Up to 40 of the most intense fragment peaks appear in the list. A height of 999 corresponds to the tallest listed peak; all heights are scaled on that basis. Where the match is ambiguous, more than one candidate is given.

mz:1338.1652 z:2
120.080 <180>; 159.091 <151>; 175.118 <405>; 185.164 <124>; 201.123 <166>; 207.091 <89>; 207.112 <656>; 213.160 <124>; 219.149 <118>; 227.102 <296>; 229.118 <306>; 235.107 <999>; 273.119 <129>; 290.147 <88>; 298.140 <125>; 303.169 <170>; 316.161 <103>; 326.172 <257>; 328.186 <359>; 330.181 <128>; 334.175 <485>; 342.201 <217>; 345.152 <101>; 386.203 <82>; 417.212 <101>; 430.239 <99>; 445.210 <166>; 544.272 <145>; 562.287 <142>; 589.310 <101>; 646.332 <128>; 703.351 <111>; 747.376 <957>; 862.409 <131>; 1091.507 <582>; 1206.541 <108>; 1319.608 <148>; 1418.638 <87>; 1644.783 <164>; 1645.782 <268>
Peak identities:
235.107 → b2
747.376 → y6
207.112 → a2
1091.507 → y10
334.175 → b3
175.118 → y1
328.186 → int(VLD)
229.118 → int(LD)
227.102 → int(PE)
1645.782 → y15 M+1
326.172 → int(PEV)
342.201 → int(LDL)
120.080 → Imm-F
201.123 → int(LD-CO)
1644.783 → y15
159.091 → Imm-W
1319.608 → y12
544.272 → b5-H2O
562.287 → b5
862.409 → y7
273.119 → y2-NH3
646.332 → y5
185.164 → int(VL-CO)
213.160 → int(VL)
1206.541 → y11
316.161 → b3-H2O
589.310 → y4
290.147 → y2
386.203 → y3-NH3
Assignment: SFVLDLLDQPEVIDASADTGWIDR
Confidence: 99%
Intensity explained: 86% | From protein: biotin carboxylase (KCV87_34620, A0AA45R489) | Location: 426-449 | Measured neutral mass: 2674.316 Da | Residues the ladder does not order: S1-F2, L4-D5, L6-Q9, P10-V12, A15-A17, W21-I22

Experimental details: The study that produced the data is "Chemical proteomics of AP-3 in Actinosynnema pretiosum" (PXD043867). Organism(s): Actinosynnema pretiosum. The study asks which proteins of the ansamitocin P-3 (AP-3) producer Actinosynnema pretiosum bind its own product. Cell lysates were photo-crosslinked with an AP-3-derived diazirine-alkyne probe (QG-YNE) or a control probe lacking AP-3 (dead-YNE), enriched on streptavidin, and compared by TMT 2-plex in three assays with different UV exposure times. Sample details: strain: ATCC 31280; material: mycelium cell lysate; genotype: wild type; extract: photoaffinity probe pull-down, streptavidin enrichment; tmt mix: dead-YNE control probe (126) and QG-YNE AP-3 probe (127). The protease here was trypsin. Instrument: Orbitrap Fusion Lumos; fragmentation: HCD.